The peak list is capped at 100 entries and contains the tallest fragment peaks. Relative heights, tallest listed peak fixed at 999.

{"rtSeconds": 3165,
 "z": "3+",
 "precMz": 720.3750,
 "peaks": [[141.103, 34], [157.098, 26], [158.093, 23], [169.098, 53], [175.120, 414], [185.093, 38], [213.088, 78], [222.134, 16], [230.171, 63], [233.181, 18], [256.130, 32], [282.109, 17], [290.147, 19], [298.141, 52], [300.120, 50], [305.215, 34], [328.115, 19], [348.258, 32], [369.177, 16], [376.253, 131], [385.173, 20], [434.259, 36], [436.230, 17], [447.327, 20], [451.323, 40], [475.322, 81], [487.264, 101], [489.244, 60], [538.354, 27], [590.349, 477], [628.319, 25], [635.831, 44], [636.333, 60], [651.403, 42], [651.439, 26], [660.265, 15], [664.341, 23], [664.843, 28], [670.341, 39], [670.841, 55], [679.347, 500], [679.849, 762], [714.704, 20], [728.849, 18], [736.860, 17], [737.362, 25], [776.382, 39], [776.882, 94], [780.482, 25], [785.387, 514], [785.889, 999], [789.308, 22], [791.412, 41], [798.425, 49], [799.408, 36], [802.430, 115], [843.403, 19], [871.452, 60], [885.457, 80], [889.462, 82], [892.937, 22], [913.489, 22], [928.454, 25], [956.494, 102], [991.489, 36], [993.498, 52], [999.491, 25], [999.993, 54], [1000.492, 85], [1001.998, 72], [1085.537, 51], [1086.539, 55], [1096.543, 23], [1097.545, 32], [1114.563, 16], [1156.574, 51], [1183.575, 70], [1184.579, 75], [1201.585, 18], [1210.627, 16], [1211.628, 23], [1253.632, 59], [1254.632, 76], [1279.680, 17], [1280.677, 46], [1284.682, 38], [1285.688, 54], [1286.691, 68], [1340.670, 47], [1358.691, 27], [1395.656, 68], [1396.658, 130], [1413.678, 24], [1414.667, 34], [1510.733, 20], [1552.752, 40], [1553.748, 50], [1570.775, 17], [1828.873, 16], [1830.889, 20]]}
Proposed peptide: [TMTpro]-AVDPDSPAEASGLRAQDR (confident)
Mods: a TMTpro tag on the N-terminus
Chemical formula: C83[13C]7H148N26[15N]2O33
Theoretical neutral mass: 2158.0939 Da
Precursor error: +4.3 ppm
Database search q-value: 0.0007
Source protein: Na(+)/H(+) exchange regulatory cofactor NHE-RF1 (Nherf1, P70441)
Protein positions: 176-193
Protein's organism: Mus musculus
Observed mass: 2158.103 Da
Peak assignments: 679.849 y13²⁺ M+1, 785.387 y15²⁺, 679.347 y13²⁺, 590.349 b3, 175.120 y1, 376.253 b1, 802.430 b5, 956.494 y9-NH3, 487.264 y9²⁺, 889.462 b6, 475.322 b2, 885.457 y8-NH3, 213.088 int(DP), 1254.632 y12-NH3 M+1, 636.333 y12²⁺ M+1, 871.452 b15²⁺, 489.244 y4, 1253.632 y12-NH3, 670.841 y13-H2O²⁺ M+1, 1086.539 y10-NH3 M+1, 169.098 int(PA), 298.141 int(PAE), 1156.574 y11-NH3, 1085.537 y10-NH3, 300.120 int(PDS), 1553.748 y15-NH3 M+1, 798.425 y7-NH3, 1340.670 y13-NH3, 635.831 y12²⁺, 1552.752 y15-NH3, 670.341 y13-H2O²⁺, 776.382 y15-H2O²⁺, 185.093 int(SP), 141.103 int(PA-CO), 305.215 whole tag, 256.130 int(SPA), 348.258 a1, 157.098 int(SP-CO), 628.319 y5-NH3, 737.362 y14²⁺ M+1, 158.093 y1-NH3, 447.327 a2, 385.173 int(SPAE), 714.704 prec-NH3³⁺, 290.147 y2, 328.115 int(DPD), 736.860 y14²⁺, 282.109 int(PDS-H2O), 369.177 int(PAEA)

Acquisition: Species sampled: Mus musculus. The protease used was trypsin. The mass spectrometer used was Orbitrap Exploris 480, with HCD as the fragmentation method.